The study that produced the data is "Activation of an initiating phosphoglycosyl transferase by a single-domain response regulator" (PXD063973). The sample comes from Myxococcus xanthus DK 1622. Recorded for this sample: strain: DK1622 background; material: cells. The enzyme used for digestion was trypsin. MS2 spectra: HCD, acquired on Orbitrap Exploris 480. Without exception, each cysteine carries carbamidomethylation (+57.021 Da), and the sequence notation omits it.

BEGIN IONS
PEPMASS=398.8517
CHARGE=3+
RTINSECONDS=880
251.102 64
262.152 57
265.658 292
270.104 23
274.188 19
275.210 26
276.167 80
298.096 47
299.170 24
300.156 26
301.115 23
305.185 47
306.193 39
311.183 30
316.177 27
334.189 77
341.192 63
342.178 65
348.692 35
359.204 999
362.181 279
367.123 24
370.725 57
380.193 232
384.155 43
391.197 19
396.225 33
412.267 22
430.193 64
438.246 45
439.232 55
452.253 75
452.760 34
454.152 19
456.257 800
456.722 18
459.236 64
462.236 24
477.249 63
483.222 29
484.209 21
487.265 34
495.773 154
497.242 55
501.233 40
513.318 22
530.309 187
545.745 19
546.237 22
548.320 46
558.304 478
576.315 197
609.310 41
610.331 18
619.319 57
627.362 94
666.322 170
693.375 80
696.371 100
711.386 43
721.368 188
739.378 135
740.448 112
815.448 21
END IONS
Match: SNCHPFFTGK
Probability: 35%
Labelled peaks: 305.185 y3 | 452.253 y4 | 696.371 y6 | 348.692 y6^2+ | 497.242 y8^2+ | 545.745 y9-NH3^2+